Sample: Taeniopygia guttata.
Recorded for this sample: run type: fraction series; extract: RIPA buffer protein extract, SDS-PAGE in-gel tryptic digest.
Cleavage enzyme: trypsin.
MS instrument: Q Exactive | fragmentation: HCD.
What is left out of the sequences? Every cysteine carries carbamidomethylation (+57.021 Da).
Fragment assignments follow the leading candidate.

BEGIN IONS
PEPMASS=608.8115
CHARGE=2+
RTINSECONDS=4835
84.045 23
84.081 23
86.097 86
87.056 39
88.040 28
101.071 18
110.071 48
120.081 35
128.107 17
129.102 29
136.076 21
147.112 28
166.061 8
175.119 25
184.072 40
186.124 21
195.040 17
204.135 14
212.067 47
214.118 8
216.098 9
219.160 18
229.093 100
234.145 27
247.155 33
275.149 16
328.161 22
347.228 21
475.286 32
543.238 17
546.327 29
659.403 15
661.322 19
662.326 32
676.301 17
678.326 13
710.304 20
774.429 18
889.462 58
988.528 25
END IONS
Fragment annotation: 147.112 [y1 +K], 234.145 [y2 +S], 347.228 [y3 +L], 475.286 [y5 +GA], 546.327 [y6 +A], 659.403 [y7 +L], 774.429 [y8 +D], 889.462 [y9 +D], 988.528 [y10 +V], 229.093 [b2 +NN], 328.161 [b3 +V], 129.102 [y1-H2O], 212.067 [b2-NH3], 87.056 [a1], 186.124 [int. NV-CO], 214.118 [int. NV], 84.081 [immonium K-NH3], 86.097 [immonium L/I], 88.040 [immonium D]
Peptide call: NNVDDLAGALSK
Estimated confidence: high
Alternatives: none close
Molecular formula: C50H85N15O20 | Mass error: -0.9 ppm | Matched intensity: 59% | Bond coverage: 9 of 11 | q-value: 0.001 | Precursor neutral mass: 1215.608 Da